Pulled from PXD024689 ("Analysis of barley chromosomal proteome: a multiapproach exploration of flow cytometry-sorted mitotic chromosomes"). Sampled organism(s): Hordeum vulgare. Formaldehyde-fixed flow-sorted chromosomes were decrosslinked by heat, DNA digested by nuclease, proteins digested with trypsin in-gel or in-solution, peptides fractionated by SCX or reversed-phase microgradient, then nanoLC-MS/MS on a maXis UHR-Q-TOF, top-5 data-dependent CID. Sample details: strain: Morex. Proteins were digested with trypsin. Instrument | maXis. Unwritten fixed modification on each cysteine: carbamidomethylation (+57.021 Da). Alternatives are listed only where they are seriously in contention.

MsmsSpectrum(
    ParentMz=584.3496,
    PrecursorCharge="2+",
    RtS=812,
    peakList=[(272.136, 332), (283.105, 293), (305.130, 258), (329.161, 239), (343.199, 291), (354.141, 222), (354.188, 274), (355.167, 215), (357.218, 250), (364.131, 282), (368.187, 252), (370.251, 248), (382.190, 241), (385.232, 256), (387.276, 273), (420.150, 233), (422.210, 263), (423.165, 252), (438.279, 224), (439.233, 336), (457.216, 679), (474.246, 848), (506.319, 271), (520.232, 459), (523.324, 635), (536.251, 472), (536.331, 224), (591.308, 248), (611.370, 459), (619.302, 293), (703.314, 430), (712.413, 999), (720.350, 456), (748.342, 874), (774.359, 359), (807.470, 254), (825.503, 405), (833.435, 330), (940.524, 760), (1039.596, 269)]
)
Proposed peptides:
#1 KVDLTSHIVR (confidence 99%)
Mods: none | Calculated monoisotopic mass: 1166.6772 Da | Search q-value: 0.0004 | Organism: Hordeum vulgare
Peak labels:
* 387.276 = y3 +IVR
* 611.370 = y5 +SH
* 712.413 = y6 +T
* 825.503 = y7 +L
* 940.524 = y8 +D
* 1039.596 = y9 +V
* 343.199 = b3 +KVD
* 370.251 = y3-NH3
* 506.319 = y4-H2O
* 438.279 = b4-H2O
* 439.233 = int. LTSH